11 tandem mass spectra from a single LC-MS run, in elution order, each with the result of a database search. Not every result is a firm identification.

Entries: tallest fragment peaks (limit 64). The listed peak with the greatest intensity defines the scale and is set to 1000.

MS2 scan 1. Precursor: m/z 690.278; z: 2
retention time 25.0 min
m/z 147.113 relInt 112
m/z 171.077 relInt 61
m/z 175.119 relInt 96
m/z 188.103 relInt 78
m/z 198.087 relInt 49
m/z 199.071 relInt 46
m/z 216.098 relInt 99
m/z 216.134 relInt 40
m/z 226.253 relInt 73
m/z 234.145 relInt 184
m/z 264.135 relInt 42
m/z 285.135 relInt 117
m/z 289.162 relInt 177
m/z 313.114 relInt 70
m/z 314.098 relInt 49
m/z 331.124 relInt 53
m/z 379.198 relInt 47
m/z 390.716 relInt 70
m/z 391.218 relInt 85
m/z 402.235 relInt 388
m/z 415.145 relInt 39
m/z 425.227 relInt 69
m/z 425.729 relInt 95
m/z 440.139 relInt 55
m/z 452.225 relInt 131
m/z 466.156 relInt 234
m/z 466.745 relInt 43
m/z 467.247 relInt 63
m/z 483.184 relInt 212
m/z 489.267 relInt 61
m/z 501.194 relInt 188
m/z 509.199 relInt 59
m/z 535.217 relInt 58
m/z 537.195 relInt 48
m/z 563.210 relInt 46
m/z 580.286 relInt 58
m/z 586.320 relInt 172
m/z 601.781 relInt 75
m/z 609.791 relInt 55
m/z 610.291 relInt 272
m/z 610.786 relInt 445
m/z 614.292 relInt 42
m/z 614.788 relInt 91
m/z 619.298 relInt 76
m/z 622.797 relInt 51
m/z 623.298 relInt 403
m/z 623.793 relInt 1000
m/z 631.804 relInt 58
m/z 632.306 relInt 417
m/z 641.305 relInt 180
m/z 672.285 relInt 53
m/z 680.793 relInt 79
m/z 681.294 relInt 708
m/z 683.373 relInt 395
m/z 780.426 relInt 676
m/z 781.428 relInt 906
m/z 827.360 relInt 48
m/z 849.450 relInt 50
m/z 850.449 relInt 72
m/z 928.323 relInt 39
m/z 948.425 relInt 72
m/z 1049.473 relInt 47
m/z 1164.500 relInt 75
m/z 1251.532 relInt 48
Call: FHGS[Phospho]YQQYNR (0.50) or FHGSY[Phospho]QQYNR (0.40)
Same sequence; the site is what is uncertain.
Annotated peaks (best match): {"175.119": "y1", "285.135": "b2", "289.162": "y2", "452.225": "y3", "537.195": "b8-H2O^2", "580.286": "y4"}

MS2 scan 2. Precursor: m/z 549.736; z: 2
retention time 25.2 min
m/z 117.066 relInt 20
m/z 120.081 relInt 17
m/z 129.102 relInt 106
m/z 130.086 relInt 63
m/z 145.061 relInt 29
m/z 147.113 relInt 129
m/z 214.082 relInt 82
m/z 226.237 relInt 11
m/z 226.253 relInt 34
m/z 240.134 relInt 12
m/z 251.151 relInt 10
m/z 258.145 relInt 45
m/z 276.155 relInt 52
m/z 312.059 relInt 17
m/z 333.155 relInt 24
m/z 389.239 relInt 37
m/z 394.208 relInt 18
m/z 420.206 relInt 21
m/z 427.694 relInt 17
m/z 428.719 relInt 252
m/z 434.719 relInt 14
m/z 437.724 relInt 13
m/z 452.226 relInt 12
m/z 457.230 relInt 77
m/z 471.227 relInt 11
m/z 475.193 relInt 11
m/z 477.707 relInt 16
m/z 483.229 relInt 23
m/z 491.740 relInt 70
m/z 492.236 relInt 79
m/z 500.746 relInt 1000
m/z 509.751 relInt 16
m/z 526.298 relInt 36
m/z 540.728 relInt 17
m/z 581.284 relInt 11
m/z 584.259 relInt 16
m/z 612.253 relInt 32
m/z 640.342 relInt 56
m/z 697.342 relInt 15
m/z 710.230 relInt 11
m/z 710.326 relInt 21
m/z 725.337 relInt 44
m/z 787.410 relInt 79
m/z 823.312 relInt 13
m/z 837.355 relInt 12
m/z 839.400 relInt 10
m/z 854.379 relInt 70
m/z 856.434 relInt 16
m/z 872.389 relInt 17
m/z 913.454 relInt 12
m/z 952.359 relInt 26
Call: SGS[Phospho]FNHLEK (0.99)
Molecular formula: C44H68N13O18P
Annotated peaks: {"117.066": "a2", "120.081": "immonium F", "129.102": "y1-H2O", "130.086": "y1-NH3", "145.061": "b2", "147.113": "y1", "214.082": "b3-H3PO4", "251.151": "internal HL", "258.145": "y2-H2O", "276.155": "y2", "312.059": "b3", "389.239": "y3", "394.208": "y6^2", "427.694": "b8-H3PO4^2", "428.719": "y7-H3PO4^2", "457.230": "y8-H3PO4^2", "475.193": "b5-H3PO4", "477.707": "y7^2", "500.746": "prec-H3PO4^2", "526.298": "y4", "540.728": "prec-H2O^2", "612.253": "b6-H3PO4", "640.342": "y5", "710.230": "b6", "725.337": "b7-H3PO4", "787.410": "y6", "823.312": "b7", "854.379": "b8-H3PO4", "856.434": "y7-H3PO4", "913.454": "y8-H3PO4", "952.359": "b8"}

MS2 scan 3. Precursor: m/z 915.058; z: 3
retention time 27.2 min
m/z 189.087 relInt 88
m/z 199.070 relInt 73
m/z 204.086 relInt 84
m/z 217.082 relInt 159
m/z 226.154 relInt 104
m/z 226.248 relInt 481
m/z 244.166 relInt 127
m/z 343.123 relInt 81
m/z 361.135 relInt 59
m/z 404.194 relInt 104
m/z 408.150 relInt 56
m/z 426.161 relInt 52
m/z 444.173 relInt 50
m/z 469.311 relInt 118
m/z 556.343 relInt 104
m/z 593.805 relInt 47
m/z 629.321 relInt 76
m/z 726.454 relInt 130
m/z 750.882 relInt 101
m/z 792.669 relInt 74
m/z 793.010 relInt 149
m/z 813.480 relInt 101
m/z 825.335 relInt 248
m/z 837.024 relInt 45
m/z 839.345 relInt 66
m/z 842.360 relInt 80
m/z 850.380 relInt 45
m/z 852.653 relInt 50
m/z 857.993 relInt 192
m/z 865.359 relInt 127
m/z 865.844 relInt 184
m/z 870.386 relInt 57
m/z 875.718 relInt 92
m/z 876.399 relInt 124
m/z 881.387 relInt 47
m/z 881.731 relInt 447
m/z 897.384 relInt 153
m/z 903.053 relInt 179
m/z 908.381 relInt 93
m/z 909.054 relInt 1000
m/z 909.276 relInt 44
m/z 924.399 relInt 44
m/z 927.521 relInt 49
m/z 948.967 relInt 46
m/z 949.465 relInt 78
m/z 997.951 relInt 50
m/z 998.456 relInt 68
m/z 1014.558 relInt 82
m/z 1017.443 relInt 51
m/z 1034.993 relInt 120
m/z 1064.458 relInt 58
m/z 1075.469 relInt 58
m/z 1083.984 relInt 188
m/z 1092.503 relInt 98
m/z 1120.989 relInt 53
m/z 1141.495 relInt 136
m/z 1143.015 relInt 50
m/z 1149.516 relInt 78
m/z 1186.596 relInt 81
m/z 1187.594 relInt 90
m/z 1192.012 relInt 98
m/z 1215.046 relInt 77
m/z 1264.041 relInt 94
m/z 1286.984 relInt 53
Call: ESGSTDGDS[Phospho]PTEKDAGDSNSGLSPKPK (0.90) or ESGSTDGDSPT[Phospho]EKDAGDSNSGLSPKPK (0.05)
Same sequence; the site is what is uncertain.
Molecular formula: C106H172N31O52P
Annotated peaks (best match): {"189.087": "a2", "199.070": "b2-H2O", "217.082": "b2", "226.154": "y2-H2O", "244.166": "y2", "343.123": "b4-H2O", "361.135": "b4", "444.173": "b5-H2O", "469.311": "y4", "556.343": "y5", "593.805": "y12^2", "629.321": "y13^2", "726.454": "y7", "750.882": "y15^2", "813.480": "y8", "909.054": "prec-H2O^3", "927.521": "y9", "948.967": "y19-H3PO4^2", "949.465": "y19-H3PO4^2+i", "997.951": "y19^2", "998.456": "y19^2+i", "1014.558": "y10", "1034.993": "y21-H3PO4^2", "1075.469": "y21-NH3^2", "1083.984": "y21^2", "1092.503": "y22-H3PO4^2", "1141.495": "y22^2", "1143.015": "y23-H3PO4^2", "1186.596": "y12", "1187.594": "y12+i", "1192.012": "y23^2", "1215.046": "y25-H3PO4^2", "1264.041": "y25^2"}

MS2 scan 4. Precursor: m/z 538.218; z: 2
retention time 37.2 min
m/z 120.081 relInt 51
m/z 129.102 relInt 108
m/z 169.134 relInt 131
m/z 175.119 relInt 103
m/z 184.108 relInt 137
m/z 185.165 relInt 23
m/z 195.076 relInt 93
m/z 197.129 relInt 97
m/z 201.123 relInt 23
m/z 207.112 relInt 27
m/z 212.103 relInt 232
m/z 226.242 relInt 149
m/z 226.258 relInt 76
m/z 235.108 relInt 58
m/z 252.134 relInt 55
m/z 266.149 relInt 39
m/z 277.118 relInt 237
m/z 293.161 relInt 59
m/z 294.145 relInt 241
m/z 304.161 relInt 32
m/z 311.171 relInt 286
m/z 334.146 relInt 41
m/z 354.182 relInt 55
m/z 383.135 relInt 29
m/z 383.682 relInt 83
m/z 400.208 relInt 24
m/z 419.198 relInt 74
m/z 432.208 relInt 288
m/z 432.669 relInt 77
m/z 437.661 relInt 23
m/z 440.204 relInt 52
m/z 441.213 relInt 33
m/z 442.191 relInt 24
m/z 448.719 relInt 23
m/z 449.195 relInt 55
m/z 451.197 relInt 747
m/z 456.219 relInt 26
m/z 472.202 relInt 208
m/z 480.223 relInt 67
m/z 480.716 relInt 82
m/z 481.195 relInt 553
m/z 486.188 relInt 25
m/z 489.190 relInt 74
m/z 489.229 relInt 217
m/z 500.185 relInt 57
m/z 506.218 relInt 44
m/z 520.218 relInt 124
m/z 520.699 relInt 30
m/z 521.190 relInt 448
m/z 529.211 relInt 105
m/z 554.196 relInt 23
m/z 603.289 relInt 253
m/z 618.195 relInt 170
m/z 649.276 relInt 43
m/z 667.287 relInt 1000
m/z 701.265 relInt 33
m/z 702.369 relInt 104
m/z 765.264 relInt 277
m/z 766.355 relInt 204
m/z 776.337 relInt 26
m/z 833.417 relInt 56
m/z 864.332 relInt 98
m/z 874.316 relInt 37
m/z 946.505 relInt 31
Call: NPVFS[Phospho]M[Oxidation]ER (0.99)
Molecular formula: C42H67N12O17PS
Annotated peaks: {"120.081": "immonium F", "169.134": "internal PV-CO", "175.119": "y1", "184.108": "a2", "195.076": "b2-NH3", "197.129": "internal PV", "212.103": "b2", "293.161": "b3-H2O", "294.145": "b3-NH3", "304.161": "y2", "311.171": "b3", "334.146": "y5-H3PO4^2", "383.135": "y5^2", "383.682": "y6-H3PO4^2", "432.208": "y7-H3PO4^2", "432.669": "y6^2", "441.213": "b4-NH3", "449.195": "y7-CH4SO^2", "451.197": "y3", "481.195": "y7^2", "489.229": "prec-H3PO4^2", "506.218": "prec-CH4SO^2", "520.218": "y4-H3PO4", "529.211": "prec-H2O^2", "554.196": "y4-CH4SO", "618.195": "y4", "667.287": "y5-H3PO4", "701.265": "y5-CH4SO", "765.264": "y5", "766.355": "y6-H3PO4", "864.332": "y6"}

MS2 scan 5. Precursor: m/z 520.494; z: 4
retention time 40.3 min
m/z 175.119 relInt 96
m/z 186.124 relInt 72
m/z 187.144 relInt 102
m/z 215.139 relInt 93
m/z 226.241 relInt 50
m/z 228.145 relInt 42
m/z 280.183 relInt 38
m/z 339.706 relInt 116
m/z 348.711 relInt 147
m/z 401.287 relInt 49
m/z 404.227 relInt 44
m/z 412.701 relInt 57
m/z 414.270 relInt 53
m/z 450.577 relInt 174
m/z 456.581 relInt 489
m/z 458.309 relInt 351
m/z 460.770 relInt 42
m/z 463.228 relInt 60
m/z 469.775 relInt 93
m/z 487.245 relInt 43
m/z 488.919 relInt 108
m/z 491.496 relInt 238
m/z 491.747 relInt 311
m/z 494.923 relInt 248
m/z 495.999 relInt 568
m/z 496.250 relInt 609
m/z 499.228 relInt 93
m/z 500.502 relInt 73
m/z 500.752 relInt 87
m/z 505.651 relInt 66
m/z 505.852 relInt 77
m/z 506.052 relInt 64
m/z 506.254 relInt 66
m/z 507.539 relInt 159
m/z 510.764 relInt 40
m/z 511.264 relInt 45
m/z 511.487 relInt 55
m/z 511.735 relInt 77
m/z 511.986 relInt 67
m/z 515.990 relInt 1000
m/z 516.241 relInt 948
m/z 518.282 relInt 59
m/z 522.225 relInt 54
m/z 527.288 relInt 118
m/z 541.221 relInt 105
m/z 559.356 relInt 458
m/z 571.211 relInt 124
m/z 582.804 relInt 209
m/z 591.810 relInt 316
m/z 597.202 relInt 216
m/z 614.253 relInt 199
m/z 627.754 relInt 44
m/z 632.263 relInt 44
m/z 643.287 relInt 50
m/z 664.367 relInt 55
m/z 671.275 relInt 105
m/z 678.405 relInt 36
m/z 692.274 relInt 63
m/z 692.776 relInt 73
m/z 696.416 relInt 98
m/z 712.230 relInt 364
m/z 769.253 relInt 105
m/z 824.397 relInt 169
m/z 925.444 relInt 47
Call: ARS[Phospho]SDDGKEDIEHTGILR (0.65) or ARSS[Phospho]DDGKEDIEHTGILR (0.35)
Same sequence; the site is what is uncertain.
Annotated peaks (best match): {"175.119": "y1", "186.124": "internal GK", "228.145": "b2", "280.183": "y5^2", "339.706": "y6-H2O^2", "348.711": "y6^2", "401.287": "y3", "404.227": "y7-H2O^2", "456.581": "y12^3", "458.309": "y4", "460.770": "y8-H2O^2", "469.775": "y8^2", "494.923": "y13^3", "495.999": "prec-H3PO4^4", "496.250": "prec-H3PO4^4+i", "499.228": "b5-H3PO4", "507.539": "b13^3", "515.990": "prec-H2O^4", "516.241": "prec-NH3^4", "518.282": "y9-H2O^2", "522.225": "b10-H3PO4^2", "527.288": "y9^2", "541.221": "b14^3", "559.356": "y5", "571.211": "b10^2", "582.804": "y10-H2O^2", "591.810": "y10^2", "597.202": "b5", "614.253": "b6-H3PO4", "627.754": "b11^2", "643.287": "b12-H3PO4^2", "671.275": "b7-H3PO4", "678.405": "y6-H2O", "692.274": "b12^2", "692.776": "b12^2+i", "696.416": "y6", "712.230": "b6", "769.253": "b7"}

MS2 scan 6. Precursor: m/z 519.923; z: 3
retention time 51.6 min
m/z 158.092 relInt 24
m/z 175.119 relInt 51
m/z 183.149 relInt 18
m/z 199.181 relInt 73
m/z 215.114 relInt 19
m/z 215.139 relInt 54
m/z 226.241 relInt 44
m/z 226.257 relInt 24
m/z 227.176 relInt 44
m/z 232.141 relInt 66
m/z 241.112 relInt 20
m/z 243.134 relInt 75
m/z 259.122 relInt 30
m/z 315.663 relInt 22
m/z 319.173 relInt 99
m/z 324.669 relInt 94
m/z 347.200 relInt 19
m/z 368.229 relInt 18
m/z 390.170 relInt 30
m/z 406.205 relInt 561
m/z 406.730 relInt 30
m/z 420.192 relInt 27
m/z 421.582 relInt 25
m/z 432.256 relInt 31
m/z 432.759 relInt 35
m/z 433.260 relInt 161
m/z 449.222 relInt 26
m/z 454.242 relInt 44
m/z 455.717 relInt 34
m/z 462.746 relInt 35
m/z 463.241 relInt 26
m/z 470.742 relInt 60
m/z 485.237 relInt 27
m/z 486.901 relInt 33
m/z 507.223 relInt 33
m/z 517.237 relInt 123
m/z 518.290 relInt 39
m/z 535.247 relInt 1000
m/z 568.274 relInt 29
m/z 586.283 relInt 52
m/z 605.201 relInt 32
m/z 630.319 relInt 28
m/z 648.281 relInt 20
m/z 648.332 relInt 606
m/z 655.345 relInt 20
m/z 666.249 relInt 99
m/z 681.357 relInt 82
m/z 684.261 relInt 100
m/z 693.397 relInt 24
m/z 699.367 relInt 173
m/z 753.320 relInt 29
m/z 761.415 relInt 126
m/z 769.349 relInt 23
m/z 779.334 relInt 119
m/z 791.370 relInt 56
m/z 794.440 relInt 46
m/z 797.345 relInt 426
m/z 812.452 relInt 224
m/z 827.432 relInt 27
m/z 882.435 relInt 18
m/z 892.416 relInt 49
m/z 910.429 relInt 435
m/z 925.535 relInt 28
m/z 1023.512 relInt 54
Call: KSES[Phospho]ATLLIESSGR (0.55) or KS[Phospho]ESATLLIESSGR (0.40)
Same sequence; the site is what is uncertain.
From protein: Mediator of RNA polymerase II transcription subunit 17 (MED17, F4K460) | Taxon: Arabidopsis thaliana
Annotated peaks (best match): {"158.092": "y1-NH3", "175.119": "y1", "199.181": "internal LL-CO", "215.114": "y2-NH3", "215.139": "internal TL", "227.176": "internal LL", "232.141": "y2", "243.134": "internal IE", "259.122": "y5-H2O^2", "315.663": "y6-H2O^2", "319.173": "y3", "324.669": "y6^2", "390.170": "b7-H2O^2", "406.205": "y4", "406.730": "b8-H3PO4^2", "455.717": "b8^2", "485.237": "b5-H3PO4", "517.237": "y5-H2O", "535.247": "y5", "568.274": "b10-NH3^2", "586.283": "b6-H3PO4", "630.319": "y6-H2O", "648.332": "y6", "666.249": "b6-H2O", "684.261": "b6", "699.367": "b7-H3PO4", "761.415": "y7", "769.349": "a7", "779.334": "b7-H2O", "797.345": "b7", "812.452": "b8-H3PO4", "882.435": "a8", "892.416": "b8-H2O", "910.429": "b8", "925.535": "b9-H3PO4", "1023.512": "b9"}

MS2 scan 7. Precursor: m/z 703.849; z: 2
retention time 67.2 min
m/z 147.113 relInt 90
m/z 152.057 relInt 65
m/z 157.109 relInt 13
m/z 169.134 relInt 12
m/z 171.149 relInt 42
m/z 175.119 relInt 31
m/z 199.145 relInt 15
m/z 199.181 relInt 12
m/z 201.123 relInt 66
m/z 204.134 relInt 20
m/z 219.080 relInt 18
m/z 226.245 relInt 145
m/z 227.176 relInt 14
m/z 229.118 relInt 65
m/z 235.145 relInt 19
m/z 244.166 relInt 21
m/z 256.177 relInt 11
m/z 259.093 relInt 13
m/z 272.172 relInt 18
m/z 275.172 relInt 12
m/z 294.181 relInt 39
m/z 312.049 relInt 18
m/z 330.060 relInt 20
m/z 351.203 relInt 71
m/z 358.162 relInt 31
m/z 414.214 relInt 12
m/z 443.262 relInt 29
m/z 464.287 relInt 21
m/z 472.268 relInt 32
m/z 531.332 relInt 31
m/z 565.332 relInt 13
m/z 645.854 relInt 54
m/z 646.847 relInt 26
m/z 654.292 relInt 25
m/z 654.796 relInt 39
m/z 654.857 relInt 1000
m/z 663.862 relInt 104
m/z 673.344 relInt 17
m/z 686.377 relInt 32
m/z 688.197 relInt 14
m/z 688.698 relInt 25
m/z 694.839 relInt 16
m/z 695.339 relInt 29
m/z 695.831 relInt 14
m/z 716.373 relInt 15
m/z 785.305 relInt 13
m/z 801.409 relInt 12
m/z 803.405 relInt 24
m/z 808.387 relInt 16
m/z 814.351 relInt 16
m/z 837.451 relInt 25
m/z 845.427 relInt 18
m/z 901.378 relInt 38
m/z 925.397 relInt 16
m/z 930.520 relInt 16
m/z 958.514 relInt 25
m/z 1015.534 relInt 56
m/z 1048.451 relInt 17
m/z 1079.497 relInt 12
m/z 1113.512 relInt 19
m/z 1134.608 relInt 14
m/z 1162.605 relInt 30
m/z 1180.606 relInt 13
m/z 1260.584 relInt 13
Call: RVFS[Phospho]SNATLGFK (0.95)
Molecular formula: C60H96N17O20P
Annotated peaks: {"147.113": "y1", "256.177": "b2", "294.181": "y2", "351.203": "y3", "464.287": "y4", "472.268": "b4-H3PO4", "565.332": "y5", "654.857": "prec-H3PO4^2", "673.344": "b6-H3PO4", "694.839": "prec-H2O^2", "695.339": "prec-NH3^2", "837.451": "y8", "845.427": "b8-H3PO4", "925.397": "b8-H2O", "958.514": "b9-H3PO4", "1015.534": "b10-H3PO4", "1113.512": "b10", "1162.605": "b11-H3PO4", "1260.584": "b11"}

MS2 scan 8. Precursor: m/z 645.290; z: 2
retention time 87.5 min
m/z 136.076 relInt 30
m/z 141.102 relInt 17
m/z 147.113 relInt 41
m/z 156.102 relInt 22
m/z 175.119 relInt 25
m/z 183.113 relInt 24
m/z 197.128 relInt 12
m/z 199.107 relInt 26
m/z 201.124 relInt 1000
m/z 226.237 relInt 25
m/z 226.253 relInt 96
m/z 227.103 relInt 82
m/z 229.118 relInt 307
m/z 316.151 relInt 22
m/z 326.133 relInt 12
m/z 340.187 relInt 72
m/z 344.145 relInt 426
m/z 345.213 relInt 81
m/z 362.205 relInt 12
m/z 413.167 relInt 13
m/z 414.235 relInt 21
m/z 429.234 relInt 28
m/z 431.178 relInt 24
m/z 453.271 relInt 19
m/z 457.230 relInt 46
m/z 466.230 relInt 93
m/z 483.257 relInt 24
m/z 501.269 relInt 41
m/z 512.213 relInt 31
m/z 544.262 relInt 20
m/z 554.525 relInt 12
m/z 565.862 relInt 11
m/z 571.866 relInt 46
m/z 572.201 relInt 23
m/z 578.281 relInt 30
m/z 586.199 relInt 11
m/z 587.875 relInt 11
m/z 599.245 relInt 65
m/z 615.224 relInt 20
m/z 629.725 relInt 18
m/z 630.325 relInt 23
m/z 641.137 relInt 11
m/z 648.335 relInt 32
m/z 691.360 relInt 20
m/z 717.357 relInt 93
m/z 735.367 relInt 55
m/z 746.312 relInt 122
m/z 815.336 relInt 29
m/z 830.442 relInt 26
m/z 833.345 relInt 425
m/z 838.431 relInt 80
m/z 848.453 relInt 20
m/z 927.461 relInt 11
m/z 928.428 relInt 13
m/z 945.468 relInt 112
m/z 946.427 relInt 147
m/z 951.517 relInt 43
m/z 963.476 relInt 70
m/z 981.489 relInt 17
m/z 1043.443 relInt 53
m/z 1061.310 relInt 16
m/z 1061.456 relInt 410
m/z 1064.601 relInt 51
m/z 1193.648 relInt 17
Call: DIDLSFSS[Phospho]PTK (0.98)
Molecular formula: C53H85N12O23P
Annotated peaks: {"147.113": "y1", "199.107": "internal PT", "201.124": "a2", "229.118": "b2", "316.151": "a3", "326.133": "b3-H2O", "344.145": "b3", "345.213": "y3", "414.235": "y4-H3PO4", "429.234": "a4", "457.230": "b4", "501.269": "y5-H3PO4", "512.213": "y4", "544.262": "b5", "599.245": "y5", "648.335": "y6-H3PO4", "735.367": "y7-H3PO4", "746.312": "y6", "815.336": "y7-H2O", "833.345": "y7", "848.453": "y8-H3PO4", "946.427": "y8", "963.476": "y9-H3PO4", "1043.443": "y9-H2O", "1061.456": "y9"}

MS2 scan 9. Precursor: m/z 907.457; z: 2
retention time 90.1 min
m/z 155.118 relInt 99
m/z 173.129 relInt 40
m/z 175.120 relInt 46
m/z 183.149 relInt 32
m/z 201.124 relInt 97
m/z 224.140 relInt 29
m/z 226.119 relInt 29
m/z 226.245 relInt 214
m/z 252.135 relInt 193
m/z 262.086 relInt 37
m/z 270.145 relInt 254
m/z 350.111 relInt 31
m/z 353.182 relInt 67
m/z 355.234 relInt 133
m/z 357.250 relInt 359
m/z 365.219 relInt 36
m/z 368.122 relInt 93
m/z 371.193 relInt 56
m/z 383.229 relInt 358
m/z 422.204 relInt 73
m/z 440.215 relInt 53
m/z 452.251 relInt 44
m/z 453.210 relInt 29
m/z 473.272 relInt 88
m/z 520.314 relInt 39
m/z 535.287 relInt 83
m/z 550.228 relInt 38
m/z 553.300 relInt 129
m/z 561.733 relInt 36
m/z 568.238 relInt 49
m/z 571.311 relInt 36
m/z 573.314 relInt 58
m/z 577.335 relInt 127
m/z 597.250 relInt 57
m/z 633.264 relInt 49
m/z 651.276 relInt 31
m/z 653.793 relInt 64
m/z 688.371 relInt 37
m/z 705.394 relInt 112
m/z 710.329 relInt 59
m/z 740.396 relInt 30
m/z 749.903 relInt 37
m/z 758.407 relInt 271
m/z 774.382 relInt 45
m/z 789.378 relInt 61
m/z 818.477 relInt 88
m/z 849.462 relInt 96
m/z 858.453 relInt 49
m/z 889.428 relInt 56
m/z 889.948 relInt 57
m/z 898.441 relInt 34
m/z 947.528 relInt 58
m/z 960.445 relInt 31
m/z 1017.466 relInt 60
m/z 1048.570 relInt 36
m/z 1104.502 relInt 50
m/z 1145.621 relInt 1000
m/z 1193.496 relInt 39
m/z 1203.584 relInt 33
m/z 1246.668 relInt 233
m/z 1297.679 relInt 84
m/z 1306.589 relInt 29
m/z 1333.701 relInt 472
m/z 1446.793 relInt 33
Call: LSS[Phospho]ISTPTEIQGYPIK (0.98)
Molecular formula: C78H129N18O29P
Annotated peaks: {"173.129": "a2", "201.124": "b2", "270.145": "b3-H3PO4", "350.111": "b3-H2O", "353.182": "internal EIQ-H2O", "357.250": "y3", "368.122": "b3", "371.193": "internal EIQ", "383.229": "b4-H3PO4", "520.314": "y4", "550.228": "b5-H2O", "568.238": "b5", "571.311": "b6-H3PO4", "573.314": "y10^2", "577.335": "y5", "651.276": "b6-H2O", "688.371": "y6-NH3", "705.394": "y6", "758.407": "y14-H3PO4^2", "818.477": "y7", "898.441": "prec-H2O^2", "947.528": "y8", "1048.570": "y9", "1145.621": "y10", "1246.668": "y11", "1333.701": "y12", "1446.793": "y13"}

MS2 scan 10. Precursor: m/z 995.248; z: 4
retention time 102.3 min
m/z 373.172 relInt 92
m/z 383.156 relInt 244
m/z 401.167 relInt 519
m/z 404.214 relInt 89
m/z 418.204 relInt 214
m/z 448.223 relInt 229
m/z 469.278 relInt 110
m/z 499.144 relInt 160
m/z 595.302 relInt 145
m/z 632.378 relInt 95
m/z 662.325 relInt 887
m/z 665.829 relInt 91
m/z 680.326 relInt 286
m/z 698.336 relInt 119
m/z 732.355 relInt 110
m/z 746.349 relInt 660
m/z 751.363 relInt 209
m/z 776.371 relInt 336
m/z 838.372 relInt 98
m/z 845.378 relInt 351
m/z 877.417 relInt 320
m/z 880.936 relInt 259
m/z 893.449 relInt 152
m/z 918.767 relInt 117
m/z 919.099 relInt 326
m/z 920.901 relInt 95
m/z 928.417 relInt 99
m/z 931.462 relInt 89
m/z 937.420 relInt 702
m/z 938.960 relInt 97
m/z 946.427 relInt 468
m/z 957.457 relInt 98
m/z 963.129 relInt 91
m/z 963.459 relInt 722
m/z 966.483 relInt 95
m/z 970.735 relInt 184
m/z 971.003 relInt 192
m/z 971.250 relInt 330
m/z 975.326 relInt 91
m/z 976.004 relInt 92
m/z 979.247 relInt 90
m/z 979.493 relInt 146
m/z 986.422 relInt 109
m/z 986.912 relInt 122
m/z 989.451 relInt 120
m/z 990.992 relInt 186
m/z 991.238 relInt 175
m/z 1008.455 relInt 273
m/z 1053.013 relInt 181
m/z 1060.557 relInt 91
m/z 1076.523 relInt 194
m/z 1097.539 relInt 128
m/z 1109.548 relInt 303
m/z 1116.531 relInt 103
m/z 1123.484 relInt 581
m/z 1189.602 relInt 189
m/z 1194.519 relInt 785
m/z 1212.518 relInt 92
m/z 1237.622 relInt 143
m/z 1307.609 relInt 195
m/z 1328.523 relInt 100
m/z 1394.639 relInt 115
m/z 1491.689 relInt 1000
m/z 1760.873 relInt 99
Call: VKFEKPSS[Phospho]PIHSSPLAGFDIPSSSNVLGSSIHFPM[Oxidation]GK (0.55) or VKFEKPS[Phospho]SPIHSSPLAGFDIPSSSNVLGSSIHFPM[Oxidation]GK (0.15) or VKFEKPSSPIHSS[Phospho]PLAGFDIPSSSNVLGSSIHFPM[Oxidation]GK (0.15)
Same sequence; the site is what is uncertain.
Annotated peaks (best match): {"448.223": "y4", "595.302": "y5", "632.378": "b5", "665.829": "b11^2", "732.355": "y6", "880.936": "y17^2", "893.449": "b16^2", "970.735": "prec-H3PO4^4", "979.247": "prec-CH4SO^4", "979.493": "prec-CH4SO^4+i", "990.992": "prec-NH3^4", "991.238": "prec-NH3^4+i", "1053.013": "b19^2", "1060.557": "b20-H3PO4^2", "1076.523": "y10", "1109.548": "b20^2", "1189.602": "y11", "1237.622": "y24^2", "1760.873": "y17"}

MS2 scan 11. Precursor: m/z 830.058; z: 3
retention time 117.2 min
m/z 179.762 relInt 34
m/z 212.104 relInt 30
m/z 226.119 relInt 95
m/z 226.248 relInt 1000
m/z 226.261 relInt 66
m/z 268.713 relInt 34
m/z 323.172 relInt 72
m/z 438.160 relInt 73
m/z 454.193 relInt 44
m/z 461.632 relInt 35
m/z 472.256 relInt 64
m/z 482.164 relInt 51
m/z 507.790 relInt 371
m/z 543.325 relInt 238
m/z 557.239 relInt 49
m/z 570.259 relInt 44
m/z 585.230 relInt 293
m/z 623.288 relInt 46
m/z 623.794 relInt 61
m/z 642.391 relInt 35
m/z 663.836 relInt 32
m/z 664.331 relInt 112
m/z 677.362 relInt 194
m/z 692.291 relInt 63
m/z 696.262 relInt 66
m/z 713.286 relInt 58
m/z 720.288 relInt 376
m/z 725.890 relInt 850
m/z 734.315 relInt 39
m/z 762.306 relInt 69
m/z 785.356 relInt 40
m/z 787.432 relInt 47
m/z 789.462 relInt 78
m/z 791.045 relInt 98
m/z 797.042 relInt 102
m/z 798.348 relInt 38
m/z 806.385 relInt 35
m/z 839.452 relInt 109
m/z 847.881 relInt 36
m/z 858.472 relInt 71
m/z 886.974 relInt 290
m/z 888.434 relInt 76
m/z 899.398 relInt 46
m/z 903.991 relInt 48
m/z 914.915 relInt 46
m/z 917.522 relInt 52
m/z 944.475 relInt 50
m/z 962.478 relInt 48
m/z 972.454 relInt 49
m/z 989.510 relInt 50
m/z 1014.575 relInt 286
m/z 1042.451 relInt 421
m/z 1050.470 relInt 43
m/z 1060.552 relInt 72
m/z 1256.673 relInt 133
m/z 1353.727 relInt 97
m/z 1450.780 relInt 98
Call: [Gln->pyro-Glu]-QPDNFQPSEAS[Phospho]PIPGAFVPGLTR (0.80) or [Gln->pyro-Glu]-QPDNFQPS[Phospho]EASPIPGAFVPGLTR (0.10)
Same sequence; the site is what is uncertain.
Annotated peaks (best match): {"226.119": "internal PGA", "438.160": "b4", "472.256": "internal PGAFV", "507.790": "y10^2", "543.325": "y5", "557.239": "a5", "585.230": "b5", "642.391": "y6", "696.262": "b6-NH3", "713.286": "b6", "789.462": "y7", "839.452": "y17-H3PO4^2", "888.434": "y17^2", "917.522": "y9", "1014.575": "y10"}

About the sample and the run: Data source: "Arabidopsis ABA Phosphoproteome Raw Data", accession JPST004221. The material is from Arabidopsis thaliana. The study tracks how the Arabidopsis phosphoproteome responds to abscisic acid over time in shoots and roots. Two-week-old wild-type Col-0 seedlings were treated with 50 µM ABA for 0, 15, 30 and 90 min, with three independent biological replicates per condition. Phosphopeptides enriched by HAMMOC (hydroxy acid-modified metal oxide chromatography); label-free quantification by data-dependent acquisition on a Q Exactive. The sample: strain: Col-0; genotype: wild type; material: shoot; treatment: abscisic acid (ABA); dose: 50 µM; time: 90 min; extract: phosphopeptide enrichment (HAMMOC). The digestion used trypsin. Instrument used: Q Exactive. Fragmentation used: HCD.